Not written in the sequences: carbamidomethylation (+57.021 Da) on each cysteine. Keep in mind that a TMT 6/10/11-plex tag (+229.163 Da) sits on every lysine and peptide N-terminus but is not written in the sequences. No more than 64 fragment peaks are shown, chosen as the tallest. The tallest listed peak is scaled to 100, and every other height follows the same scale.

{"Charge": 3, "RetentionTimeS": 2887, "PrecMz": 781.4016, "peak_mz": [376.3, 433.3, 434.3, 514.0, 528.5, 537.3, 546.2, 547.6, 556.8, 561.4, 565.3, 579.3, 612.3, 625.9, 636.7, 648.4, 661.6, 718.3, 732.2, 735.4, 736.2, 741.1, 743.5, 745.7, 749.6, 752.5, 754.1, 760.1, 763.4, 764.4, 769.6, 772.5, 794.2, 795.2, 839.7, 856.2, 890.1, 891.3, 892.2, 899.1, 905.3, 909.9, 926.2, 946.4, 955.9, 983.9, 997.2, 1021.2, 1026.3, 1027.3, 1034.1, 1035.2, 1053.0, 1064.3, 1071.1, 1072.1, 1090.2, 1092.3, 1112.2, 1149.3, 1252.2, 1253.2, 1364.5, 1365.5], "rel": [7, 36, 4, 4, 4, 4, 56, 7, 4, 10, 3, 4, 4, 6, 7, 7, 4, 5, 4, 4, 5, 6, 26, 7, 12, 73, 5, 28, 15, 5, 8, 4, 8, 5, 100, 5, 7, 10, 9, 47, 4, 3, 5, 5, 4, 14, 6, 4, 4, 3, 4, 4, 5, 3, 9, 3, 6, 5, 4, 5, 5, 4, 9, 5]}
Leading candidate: TSQPPVPQGEAEEDSQGK
Posterior probability: 0.99
Chemical formula: C93[13C]8H162N24[15N]2O37
Matched intensity: 46%
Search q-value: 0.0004
Protein match: General transcription factor 3C polypeptide 1 (GTF3C1, Q12789)
Location: 725-742
Organism: Homo sapiens
Peak assignments: {"y1+": 376.3, "y2+": 433.3, "y2+ M+1": 434.3, "b3+": 546.2, "y3+": 561.4, "b10++": 625.9, "y4+": 648.4, "y12-H2O++": 743.5, "y12++": 752.5, "y5+": 763.4, "y5+ M+1": 764.4, "b15++": 891.3, "y15++": 899.1, "b17++": 983.9}

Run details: Organism: Homo sapiens. The sample: run type: fraction series; material: hiPSC-derived pancreatic endocrine cells and adult pancreatic islets (mixed in TMT pool); extract: basic pH reversed-phase peptide fraction. The digestion used trypsin. Instrument: Orbitrap Fusion; fragmentation: CID. Fragment tolerance: 0.5 m/z.